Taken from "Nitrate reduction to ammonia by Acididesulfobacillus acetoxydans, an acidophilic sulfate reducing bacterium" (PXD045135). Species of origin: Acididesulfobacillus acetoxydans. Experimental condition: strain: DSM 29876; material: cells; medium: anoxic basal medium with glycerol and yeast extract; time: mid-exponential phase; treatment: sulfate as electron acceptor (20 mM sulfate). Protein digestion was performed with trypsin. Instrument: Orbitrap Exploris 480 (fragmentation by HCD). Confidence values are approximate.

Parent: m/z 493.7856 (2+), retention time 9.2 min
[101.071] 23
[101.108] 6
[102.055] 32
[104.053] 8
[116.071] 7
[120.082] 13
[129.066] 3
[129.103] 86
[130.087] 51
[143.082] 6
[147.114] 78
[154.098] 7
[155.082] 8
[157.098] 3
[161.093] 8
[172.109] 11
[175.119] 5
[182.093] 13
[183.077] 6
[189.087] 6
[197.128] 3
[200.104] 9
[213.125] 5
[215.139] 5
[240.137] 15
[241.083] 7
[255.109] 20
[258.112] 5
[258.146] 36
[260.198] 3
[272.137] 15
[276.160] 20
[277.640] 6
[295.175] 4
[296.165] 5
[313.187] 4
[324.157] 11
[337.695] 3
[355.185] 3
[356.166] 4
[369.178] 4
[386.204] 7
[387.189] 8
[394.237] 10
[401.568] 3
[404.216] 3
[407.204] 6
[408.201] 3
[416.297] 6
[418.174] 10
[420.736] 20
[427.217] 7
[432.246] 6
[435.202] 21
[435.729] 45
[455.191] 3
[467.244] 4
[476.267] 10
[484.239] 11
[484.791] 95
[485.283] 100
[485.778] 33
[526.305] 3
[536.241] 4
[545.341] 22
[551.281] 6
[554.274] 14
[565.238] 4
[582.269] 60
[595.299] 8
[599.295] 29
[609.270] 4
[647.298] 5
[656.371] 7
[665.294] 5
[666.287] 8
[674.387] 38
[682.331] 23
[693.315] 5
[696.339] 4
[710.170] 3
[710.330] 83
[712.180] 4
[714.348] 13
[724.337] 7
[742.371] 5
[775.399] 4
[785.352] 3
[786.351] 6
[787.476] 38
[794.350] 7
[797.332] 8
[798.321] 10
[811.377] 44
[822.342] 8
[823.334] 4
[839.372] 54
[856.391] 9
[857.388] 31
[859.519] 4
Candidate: QALEERLK, probability 0.99
Modified residues: none
Elemental formula: C42H75N13O14
Calculated mass: 985.5556 Da
Precursor error: +1.0 ppm
Intensity explained: 30%
Cleavages seen: 6 of 7
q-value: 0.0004
Protein: Valine--tRNA ligase (valS, A0A8S0XA20)
Fragment assignments: 101.071 a1; 101.108 Imm-K; 102.055 Imm-E; 129.103 y1-18; 130.087 y1-17; 147.114 y1; 172.109 a2; 182.093 b2-18; 183.077 b2-17; 200.104 b2; 260.198 y2; 295.175 b3-18; 296.165 b3-17; 313.187 b3; 337.695 y5(2+); 355.185 b6-18(2+); 394.237 y6(2+); 416.297 y3; 420.736 b7(2+); 545.341 y4; 656.371 y5-18; 674.387 y5; 787.476 y6